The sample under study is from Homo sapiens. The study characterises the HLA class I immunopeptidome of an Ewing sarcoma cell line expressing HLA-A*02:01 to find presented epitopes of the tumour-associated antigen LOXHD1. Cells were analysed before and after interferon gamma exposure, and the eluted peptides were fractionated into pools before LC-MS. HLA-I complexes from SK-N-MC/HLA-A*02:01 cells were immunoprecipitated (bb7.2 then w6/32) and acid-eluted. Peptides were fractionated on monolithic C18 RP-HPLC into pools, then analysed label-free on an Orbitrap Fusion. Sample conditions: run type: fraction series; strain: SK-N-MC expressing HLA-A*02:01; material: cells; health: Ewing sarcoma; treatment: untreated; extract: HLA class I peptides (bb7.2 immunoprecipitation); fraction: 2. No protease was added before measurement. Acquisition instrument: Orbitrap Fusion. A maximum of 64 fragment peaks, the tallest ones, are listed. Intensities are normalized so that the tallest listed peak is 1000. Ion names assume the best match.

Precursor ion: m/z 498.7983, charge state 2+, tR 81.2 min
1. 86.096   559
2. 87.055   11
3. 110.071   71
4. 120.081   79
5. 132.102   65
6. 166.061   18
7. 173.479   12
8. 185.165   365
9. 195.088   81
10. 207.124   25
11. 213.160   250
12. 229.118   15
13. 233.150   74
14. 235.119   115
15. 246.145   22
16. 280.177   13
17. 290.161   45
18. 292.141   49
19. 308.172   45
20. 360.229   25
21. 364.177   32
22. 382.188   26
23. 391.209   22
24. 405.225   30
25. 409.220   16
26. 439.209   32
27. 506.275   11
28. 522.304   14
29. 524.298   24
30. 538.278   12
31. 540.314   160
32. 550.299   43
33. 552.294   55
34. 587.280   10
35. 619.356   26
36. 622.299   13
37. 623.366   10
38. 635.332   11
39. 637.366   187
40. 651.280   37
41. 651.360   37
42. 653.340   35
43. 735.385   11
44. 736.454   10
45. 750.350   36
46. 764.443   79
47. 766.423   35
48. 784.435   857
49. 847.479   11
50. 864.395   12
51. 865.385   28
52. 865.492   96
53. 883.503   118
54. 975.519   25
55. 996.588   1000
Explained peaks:
- 132.10: y1 +L
- 233.15: y2 +T
- 540.31: y5 +HGI
- 637.37: y6 +P
- 784.44: y7 +F
- 883.50: y8 +V
- 213.16: b2 +IV
- 360.23: b3 +F
- 651.36: b6 +PHG
- 764.44: b7 +I
- 865.49: b8 +T
- 522.30: y5-H2O
- 619.36: y6-H2O
- 766.42: y7-H2O
- 847.48: b8-H2O
- 185.17: a2
- 623.37: a6
- 736.45: a7
- 996.59: precursor
- 195.09: int(HG)
- 207.12: int(PH-CO)
- 235.12: int(PH)
- 292.14: int(PHG)
- 308.17: int(HGI)
- 382.19: int(FPH)
- 405.23: int(PHGI)
- 409.22: int(HGIT)
- 439.21: int(FPHG)
- 506.28: int(PHGIT)
- 86.10: imm. L/I
- 110.07: imm. H
- 120.08: imm. F
Ranked matches:
- IVFPHGITL: almost certain, 99%
Elemental formula: C49H77N11O11
Calculated monoisotopic mass: 995.5804 Da
Matched intensity: 89%
Cleavages seen: 7 of 8
Protein match: Prolow-density lipoprotein receptor-related protein 1 (LRP1, Q07954)
Order not shown by the fragments: H5-G6